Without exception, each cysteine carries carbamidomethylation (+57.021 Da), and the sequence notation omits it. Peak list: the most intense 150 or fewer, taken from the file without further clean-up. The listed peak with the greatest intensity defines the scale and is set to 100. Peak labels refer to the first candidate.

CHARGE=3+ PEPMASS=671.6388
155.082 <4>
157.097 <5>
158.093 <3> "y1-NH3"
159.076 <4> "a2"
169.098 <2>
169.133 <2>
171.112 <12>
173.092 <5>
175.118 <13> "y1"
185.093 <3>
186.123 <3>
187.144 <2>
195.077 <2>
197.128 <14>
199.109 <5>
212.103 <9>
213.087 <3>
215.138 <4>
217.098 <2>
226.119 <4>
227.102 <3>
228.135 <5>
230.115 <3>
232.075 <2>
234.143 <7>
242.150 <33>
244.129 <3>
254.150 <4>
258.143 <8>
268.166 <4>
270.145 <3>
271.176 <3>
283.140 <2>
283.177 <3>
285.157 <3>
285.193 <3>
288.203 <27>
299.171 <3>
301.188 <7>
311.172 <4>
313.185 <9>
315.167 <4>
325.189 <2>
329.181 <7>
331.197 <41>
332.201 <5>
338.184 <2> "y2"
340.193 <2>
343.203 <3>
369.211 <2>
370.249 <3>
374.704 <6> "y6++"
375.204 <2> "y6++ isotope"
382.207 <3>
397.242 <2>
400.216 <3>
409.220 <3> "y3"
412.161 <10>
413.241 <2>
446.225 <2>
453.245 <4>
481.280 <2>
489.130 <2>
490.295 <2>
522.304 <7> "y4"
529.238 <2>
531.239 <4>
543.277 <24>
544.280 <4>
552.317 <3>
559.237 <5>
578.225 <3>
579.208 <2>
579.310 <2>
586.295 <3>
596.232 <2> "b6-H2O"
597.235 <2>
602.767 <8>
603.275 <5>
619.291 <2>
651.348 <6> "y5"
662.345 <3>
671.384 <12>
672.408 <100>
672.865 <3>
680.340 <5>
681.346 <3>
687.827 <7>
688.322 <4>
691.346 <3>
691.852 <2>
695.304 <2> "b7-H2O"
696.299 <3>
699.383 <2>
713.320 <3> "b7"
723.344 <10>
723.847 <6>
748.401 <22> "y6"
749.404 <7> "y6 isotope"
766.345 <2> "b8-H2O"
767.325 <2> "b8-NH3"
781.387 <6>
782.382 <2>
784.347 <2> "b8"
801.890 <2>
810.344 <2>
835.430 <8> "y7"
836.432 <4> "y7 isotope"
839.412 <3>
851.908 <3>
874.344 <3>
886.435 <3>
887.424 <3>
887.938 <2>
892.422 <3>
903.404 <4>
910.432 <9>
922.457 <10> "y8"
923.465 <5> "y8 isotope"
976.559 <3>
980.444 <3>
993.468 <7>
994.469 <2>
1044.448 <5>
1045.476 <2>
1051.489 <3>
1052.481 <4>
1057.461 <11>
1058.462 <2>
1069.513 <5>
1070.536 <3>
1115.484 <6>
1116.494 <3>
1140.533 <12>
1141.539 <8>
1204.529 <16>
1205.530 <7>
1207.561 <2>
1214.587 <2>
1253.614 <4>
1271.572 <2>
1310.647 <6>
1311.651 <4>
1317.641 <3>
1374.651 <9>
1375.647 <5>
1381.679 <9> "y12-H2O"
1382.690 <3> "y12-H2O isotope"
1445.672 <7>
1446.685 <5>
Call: EGPDNTVACFSSPELAYR
ID confidence: 0.99
Mods: only the fixed ones
Monoisotopic mass: 2011.8946 Da
Matched intensity: 14%
Source protein: Dihydrofolate synthase/folylpolyglutamate synthase (folC, Q1LKI6)
Organism: Cupriavidus metallidurans

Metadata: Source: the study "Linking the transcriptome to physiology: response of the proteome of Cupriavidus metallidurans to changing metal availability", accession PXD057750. The sample was prepared from Cupriavidus metallidurans CH34. Sample conditions: medium: Tris-buffered mineral salt medium with sodium gluconate. Proteins were subjected to digestion with trypsin. The instrument was Orbitrap Exploris 480, and the fragmentation method was HCD.